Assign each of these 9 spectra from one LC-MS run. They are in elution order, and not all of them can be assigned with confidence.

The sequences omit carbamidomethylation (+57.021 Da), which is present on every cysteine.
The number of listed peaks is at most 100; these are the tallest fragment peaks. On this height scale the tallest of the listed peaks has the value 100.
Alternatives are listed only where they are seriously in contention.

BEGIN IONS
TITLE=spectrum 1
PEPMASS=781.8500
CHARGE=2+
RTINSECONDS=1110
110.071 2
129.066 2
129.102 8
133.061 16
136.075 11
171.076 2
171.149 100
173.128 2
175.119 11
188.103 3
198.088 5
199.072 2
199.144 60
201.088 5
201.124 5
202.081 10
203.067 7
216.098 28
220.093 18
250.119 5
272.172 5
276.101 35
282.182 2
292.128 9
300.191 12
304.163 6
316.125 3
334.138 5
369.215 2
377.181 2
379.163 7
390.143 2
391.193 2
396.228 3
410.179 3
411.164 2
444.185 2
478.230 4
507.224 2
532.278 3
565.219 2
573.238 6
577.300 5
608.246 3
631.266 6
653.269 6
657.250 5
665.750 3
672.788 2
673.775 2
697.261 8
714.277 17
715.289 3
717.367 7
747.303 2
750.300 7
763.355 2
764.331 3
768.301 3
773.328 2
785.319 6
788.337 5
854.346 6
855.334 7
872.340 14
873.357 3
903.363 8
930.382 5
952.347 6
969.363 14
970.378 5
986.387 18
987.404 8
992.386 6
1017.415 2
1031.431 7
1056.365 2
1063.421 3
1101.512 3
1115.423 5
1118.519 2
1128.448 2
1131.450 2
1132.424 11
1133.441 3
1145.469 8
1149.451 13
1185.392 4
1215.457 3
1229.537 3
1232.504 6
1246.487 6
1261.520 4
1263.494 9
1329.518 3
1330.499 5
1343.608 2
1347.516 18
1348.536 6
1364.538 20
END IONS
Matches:
* VVTNYNSAHDQNSN, 90%
Protein match: Protein-glutamine gamma-glutamyltransferase 2 (TGM2, P21980)
Labelled peaks:
* 110.071 = imm H
* 133.061 = y1+
* 136.075 = imm Y
* 171.149 = a2+
* 173.128 = int VT-CO
* 188.103 = int TN-CO
* 198.088 = int TN-H2O
* 199.144 = b2+
* 201.124 = int VT
* 202.081 = y2-H2O+
* 203.067 = y2-NH3+
* 216.098 = int TN
* 220.093 = y2+
* 282.182 = b3-H2O+
* 300.191 = b3+
* 316.125 = y3-H2O+
* 334.138 = y3+
* 379.163 = int TNY
* 396.228 = b4-H2O+
* 410.179 = int NSAH
* 411.164 = int SAHD
* 444.185 = y4-H2O+
* 478.230 = int VTNY
* 577.300 = b5+
* 673.775 = y12-H2O++
* 697.261 = y6-NH3+
* 714.277 = y6+
* 768.301 = y7-NH3+
* 773.328 = precursor-NH3++
* 785.319 = y7+
* 854.346 = y8-H2O+
* 855.334 = y8-NH3+
* 872.340 = y8+
* 969.363 = y9-NH3+
* 986.387 = y9+
* 1101.512 = b10+
* 1131.450 = y10-H2O+
* 1132.424 = y10-NH3+
* 1149.451 = y10+
* 1229.537 = b11+
* 1246.487 = y11-NH3+
* 1263.494 = y11+
* 1343.608 = b12+
* 1347.516 = y12-NH3+
* 1364.538 = y12+

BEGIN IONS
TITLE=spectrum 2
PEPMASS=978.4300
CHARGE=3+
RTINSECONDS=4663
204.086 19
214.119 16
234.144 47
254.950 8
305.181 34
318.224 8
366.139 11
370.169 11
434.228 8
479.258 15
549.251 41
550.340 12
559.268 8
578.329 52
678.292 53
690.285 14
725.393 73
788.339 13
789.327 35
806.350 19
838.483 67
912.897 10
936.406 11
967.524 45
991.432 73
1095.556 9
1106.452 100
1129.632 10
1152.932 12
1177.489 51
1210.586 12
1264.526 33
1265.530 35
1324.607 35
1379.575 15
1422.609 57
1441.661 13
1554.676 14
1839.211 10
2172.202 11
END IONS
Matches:
* ILDHVFIEQDDDNNSADGQQEDEASK via the M+1 peak, 80%
Labelled peaks:
* 234.144 = y2+
* 305.181 = y3+
* 434.228 = y4+
* 479.258 = b4+
* 549.251 = y5+
* 578.329 = b5+
* 678.292 = y6+
* 725.393 = b6+
* 788.339 = y7-H2O+
* 789.327 = y7-NH3+
* 806.350 = y7+
* 838.483 = b7+
* 967.524 = b8+
* 991.432 = y9+
* 1106.452 = y10+
* 1177.489 = y11+
* 1264.526 = y12+
* 1265.530 = y12+ isotope

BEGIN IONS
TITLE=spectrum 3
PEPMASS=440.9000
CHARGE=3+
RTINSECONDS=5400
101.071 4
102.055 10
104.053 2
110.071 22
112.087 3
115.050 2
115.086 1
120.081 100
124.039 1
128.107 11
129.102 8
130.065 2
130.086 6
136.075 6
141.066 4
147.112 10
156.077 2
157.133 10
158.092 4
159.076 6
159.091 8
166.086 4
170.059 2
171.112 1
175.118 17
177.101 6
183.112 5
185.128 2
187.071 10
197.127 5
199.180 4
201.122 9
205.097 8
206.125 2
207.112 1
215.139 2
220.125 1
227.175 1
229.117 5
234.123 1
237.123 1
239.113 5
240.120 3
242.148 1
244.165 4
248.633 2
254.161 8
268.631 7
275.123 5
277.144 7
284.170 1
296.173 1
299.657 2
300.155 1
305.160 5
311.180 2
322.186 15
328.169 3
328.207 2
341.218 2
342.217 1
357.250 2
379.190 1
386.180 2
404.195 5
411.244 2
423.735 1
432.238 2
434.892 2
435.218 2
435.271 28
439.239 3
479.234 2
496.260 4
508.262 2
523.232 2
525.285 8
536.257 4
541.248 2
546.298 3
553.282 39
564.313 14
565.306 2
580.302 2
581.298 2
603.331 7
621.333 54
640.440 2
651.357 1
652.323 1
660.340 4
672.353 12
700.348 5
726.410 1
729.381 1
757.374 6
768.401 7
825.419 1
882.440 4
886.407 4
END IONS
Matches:
* RPGQGGFGELFR, 99%
Protein match: Sorting and assembly machinery component 50 homolog (SAMM50, Q9Y512)
Labelled peaks:
* 101.071 = imm Q
* 102.055 = imm E
* 112.087 = imm R-NH3
* 115.050 = int GG
* 120.081 = imm F
* 158.092 = y1-NH3+
* 159.076 = int GE-CO
* 175.118 = y1+
* 177.101 = int GF-CO
* 187.071 = int GE
* 205.097 = int GF
* 220.125 = b4++
* 240.120 = b5-NH3++
* 248.633 = b5++
* 254.161 = b2+
* 268.631 = b6-NH3++
* 277.144 = b6++
* 300.155 = int GEL
* 305.160 = y2-NH3+
* 311.180 = b3+
* 322.186 = y2+
* 379.190 = b8++
* 411.244 = a4+
* 434.892 = precursor-H2O+++
* 435.218 = precursor-NH3+++
* 435.271 = y3+
* 439.239 = b4+
* 479.234 = b5-NH3+
* 496.260 = b5+
* 525.285 = a6+
* 536.257 = b6-NH3+
* 546.298 = y4-H2O+
* 553.282 = b6+
* 564.313 = y4+
* 603.331 = y5-H2O+
* 621.333 = y5+
* 672.353 = a7+
* 700.348 = b7+
* 729.381 = a8+
* 757.374 = b8+
* 768.401 = y6+
* 825.419 = y7+
* 882.440 = y8+
* 886.407 = b9+

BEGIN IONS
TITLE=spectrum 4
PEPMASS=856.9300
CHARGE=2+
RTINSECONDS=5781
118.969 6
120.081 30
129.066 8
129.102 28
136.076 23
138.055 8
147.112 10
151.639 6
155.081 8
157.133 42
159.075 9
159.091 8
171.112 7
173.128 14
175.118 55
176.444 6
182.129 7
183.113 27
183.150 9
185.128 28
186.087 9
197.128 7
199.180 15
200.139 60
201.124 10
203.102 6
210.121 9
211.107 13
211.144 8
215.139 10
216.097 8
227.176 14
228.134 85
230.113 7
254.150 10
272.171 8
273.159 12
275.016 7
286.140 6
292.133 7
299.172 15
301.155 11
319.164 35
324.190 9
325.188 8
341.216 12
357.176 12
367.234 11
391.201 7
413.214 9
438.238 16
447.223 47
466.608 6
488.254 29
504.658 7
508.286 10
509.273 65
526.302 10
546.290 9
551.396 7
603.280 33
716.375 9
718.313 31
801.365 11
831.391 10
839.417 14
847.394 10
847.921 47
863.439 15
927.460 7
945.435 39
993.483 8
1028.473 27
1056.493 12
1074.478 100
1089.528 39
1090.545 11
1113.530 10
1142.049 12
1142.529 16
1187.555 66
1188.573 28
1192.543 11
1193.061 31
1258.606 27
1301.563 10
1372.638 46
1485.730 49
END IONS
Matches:
* QVLNAIENLDDNAQR, 99%
Protein match: Torsin-4A (TOR4A, Q9NXH8)
Labelled peaks:
* 157.133 = int AI-CO
* 175.118 = y1+
* 185.128 = int AI
* 186.087 = int NA
* 200.139 = a2+
* 210.121 = b2-H2O+
* 211.107 = b2-NH3+
* 228.134 = b2+
* 299.172 = int LNA
* 324.190 = b3-NH3+
* 341.216 = b3+
* 357.176 = int IEN
* 438.238 = b4-NH3+
* 488.254 = y4+
* 508.286 = b5-H2O+
* 509.273 = b5-NH3+
* 526.302 = b5+
* 603.280 = y5+
* 718.313 = y6+
* 831.391 = y7+
* 847.921 = precursor-H2O++
* 945.435 = y8+
* 1074.478 = y9+
* 1187.555 = y10+
* 1258.606 = y11+
* 1372.638 = y12+
* 1485.730 = y13+

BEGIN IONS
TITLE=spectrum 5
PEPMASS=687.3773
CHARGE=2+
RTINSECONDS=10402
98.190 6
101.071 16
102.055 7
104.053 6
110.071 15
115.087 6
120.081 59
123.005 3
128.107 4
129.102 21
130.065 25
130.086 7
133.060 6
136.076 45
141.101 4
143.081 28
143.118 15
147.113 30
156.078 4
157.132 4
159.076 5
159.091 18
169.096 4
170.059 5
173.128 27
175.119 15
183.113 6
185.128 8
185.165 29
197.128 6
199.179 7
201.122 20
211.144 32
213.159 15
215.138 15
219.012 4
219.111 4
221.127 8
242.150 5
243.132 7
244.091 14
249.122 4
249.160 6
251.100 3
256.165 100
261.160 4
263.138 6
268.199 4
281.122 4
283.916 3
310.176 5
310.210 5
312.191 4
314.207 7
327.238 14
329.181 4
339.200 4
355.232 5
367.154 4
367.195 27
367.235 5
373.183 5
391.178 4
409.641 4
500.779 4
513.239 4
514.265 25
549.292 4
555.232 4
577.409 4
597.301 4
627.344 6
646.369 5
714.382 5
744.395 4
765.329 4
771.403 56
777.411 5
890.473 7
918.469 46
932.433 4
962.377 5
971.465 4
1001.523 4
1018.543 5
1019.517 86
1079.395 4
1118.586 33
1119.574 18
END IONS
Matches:
* AALVTFGSIFGYK, 99%
Protein match: Transmembrane protein 14A (TMEM14A, Q9Y6G1)
Labelled peaks:
* 115.087 = a2+
* 120.081 = imm F
* 129.102 = y1-H2O+
* 130.086 = y1-NH3+
* 136.076 = imm Y
* 143.081 = b2+
* 147.113 = y1+
* 157.132 = int AL-CO
* 173.128 = int VT-CO
* 183.113 = int VT-H2O
* 185.128 = int AL
* 185.165 = int LV-CO
* 201.122 = int VT
* 213.159 = int LV
* 221.127 = int TF-CO
* 249.122 = int TF
* 256.165 = b3+
* 261.160 = int IF
* 310.176 = y2+
* 314.207 = int LVT
* 327.238 = a4+
* 355.232 = b4+
* 367.195 = y3+
* 514.265 = y4+
* 627.344 = y5+
* 714.382 = y6+
* 771.403 = y7+
* 918.469 = y8+
* 1019.517 = y9+
* 1118.586 = y10+

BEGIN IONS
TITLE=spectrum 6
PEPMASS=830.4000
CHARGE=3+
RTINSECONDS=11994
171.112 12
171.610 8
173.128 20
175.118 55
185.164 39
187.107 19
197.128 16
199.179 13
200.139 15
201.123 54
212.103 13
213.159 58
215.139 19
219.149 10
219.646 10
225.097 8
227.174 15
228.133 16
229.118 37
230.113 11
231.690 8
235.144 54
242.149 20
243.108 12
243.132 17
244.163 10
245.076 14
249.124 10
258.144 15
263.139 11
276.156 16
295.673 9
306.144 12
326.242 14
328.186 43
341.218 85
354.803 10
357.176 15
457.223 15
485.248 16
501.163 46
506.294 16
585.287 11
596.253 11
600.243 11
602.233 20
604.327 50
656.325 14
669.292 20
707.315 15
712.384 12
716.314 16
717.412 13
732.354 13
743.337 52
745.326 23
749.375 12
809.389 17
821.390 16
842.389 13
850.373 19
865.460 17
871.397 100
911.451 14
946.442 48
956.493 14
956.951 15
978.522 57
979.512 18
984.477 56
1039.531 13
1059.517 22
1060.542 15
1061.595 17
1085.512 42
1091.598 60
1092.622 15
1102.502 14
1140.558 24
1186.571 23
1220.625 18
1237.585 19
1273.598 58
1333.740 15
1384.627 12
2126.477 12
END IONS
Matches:
* VDLEQFNQQLSTTIQEEFYR via the M+1 peak, 30%
* VDLEQFN[Deamidated]QQLSTTIQEEFYR, 20%
* VDLEQFNQQ[Deamidated]LSTTIQEEFYR, 20%
* VDLEQFNQ[Deamidated]QLSTTIQEEFYR, 20%
Protein match: DNA replication licensing factor MCM6 (MCM6, Q14566)
Labelled peaks (first sequence):
* 175.118 = y1+
* 187.107 = a2+
* 243.132 = y3++
* 328.186 = b3+
* 457.223 = b4+
* 485.248 = y3+
* 585.287 = b5+
* 732.354 = b6+
* 743.337 = y5+
* 749.375 = y12-NH3++
* 871.397 = y6+
* 984.477 = y7+
* 1085.512 = y8+
* 1102.502 = b9+
* 1186.571 = y9+
* 1273.598 = y10+

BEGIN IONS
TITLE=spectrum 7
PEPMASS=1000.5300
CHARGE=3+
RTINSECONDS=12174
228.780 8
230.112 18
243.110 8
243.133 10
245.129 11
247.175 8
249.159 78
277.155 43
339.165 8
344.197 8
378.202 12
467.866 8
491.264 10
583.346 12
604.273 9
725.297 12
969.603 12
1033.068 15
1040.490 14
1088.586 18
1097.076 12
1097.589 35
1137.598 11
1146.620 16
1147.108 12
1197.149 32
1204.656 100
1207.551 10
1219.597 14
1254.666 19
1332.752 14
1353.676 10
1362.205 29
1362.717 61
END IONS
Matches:
* YITNDTVQTYNQLLKPTLSEIELFR, 90%
Protein match: U5 small nuclear ribonucleoprotein 200 kDa helicase (SNRNP200, O75643)
Labelled peaks:
* 230.112 = int QT
* 243.110 = int NQ
* 243.133 = int EI
* 249.159 = a2+
* 277.155 = b2+
* 378.202 = b3+
* 1033.068 = y17++
* 1088.586 = b19-H2O++
* 1097.589 = b19++
* 1146.620 = y19++
* 1197.149 = y20++
* 1204.656 = y10+
* 1254.666 = y21++
* 1332.752 = y11+
* 1362.205 = y23++
* 1362.717 = y23++ isotope

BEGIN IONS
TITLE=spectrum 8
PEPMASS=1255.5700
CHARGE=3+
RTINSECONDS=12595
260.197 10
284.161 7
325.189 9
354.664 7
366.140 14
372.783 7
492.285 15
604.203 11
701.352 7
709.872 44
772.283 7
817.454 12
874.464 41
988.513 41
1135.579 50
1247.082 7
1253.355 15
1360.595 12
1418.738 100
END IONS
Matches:
* SYDNYEGSAPNLFVWNDMNEPSVFNGPEVTMLK, 90%
Protein match: Neutral alpha-glucosidase AB (GANAB, Q14697)
Labelled peaks:
* 260.197 = y2+
* 284.161 = int PSV
* 325.189 = int PNL
* 492.285 = y4+
* 701.352 = y13-NH3++
* 709.872 = y13++
* 772.283 = b6+
* 817.454 = y7+
* 874.464 = y8+
* 988.513 = y9+
* 1135.579 = y10+
* 1418.738 = y13+

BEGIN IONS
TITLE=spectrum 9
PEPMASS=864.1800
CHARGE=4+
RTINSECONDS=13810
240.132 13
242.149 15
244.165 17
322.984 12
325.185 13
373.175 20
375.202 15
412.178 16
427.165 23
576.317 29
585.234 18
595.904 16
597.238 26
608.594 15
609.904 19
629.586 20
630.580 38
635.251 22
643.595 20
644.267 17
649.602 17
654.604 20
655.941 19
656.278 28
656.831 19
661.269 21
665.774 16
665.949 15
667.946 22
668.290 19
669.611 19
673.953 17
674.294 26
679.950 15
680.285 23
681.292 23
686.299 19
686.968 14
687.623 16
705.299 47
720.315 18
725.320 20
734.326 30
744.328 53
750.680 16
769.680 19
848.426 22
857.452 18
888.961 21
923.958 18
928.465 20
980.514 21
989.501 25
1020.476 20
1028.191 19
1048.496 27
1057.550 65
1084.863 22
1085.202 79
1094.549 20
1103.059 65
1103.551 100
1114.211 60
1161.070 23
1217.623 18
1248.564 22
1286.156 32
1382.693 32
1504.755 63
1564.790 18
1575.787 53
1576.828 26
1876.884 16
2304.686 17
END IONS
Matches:
* LSGDWNPLHIDPN[Deamidated]FASLAGFDKPILHGLCTF, 85%
Protein match: Peroxisomal multifunctional enzyme type 2 (HSD17B4, P51659)
Labelled peaks:
* 240.132 = b3-H2O+
* 242.149 = int LAG
* 325.185 = int NPL
* 373.175 = b4+
* 427.165 = y3+
* 576.317 = int PLHID
* 656.278 = b6-NH3+
* 734.326 = y6+
* 1020.476 = b9+
* 1057.550 = y9+
* 1085.202 = y29+++
* 1094.549 = y20-H2O++
* 1103.551 = y20++
* 1114.211 = y30+++
* 1161.070 = y21++
* 1217.623 = y22++
* 1286.156 = y23++
* 1382.693 = y25-NH3++
* 1504.755 = y13+
* 1575.787 = y14+

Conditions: This one is from Homo sapiens. Fragmentation by HCD.